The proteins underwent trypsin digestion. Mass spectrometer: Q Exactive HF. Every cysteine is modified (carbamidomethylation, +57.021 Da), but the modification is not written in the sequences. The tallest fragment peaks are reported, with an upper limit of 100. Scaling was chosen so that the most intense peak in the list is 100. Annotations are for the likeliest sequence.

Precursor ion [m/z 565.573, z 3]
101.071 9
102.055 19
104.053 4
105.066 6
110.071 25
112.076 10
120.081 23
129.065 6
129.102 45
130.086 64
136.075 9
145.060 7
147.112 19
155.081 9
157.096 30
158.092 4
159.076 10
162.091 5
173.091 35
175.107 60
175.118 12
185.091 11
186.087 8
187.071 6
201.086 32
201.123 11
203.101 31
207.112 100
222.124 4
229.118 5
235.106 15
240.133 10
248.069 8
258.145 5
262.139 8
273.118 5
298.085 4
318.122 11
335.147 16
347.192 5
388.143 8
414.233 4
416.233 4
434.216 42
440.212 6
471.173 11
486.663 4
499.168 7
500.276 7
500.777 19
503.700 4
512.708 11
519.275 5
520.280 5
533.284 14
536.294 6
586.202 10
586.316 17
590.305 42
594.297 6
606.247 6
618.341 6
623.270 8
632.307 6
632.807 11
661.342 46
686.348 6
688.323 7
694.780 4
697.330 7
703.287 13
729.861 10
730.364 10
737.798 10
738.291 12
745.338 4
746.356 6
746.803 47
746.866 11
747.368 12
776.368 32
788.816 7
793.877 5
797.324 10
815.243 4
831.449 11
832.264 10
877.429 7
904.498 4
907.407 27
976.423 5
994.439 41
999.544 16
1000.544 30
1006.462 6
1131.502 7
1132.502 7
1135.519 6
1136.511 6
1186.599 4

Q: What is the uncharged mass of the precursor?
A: First m/z − 1.00728, then × 3: 1693.697 Da.

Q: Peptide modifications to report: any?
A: No modifications to list.

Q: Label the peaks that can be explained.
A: y1+ (175.12) | y2+ (335.15) | y3+ (434.22) | y4+ (533.28) | y5+ (590.31) | y6+ (661.34) | y7+ (776.37) | y8+ (907.41) | y9+ (994.44) | y10+ (1131.50) | y11++ (623.27) | y12++ (703.29) | y13++ (746.80) | y14++ (797.32) | b2+ (203.10) | y1-NH3+ (158.09) | y2-NH3+ (318.12) | y9-H2O+ (976.42) | y12-NH3++ (694.78) | y13-H2O++ (737.80) | y13-NH3++ (738.29) | y14-NH3++ (788.82) | b2-H2O+ (185.09) | a2+ (175.11) | a3+ (262.14) | int. SCNH (499.17) | immonium M (104.05) | immonium H (110.07) | y10+ M+1 (1132.50)

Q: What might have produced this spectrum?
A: TTSCNHSMDAGVVCR (99%)

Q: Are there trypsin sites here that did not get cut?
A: None were missed.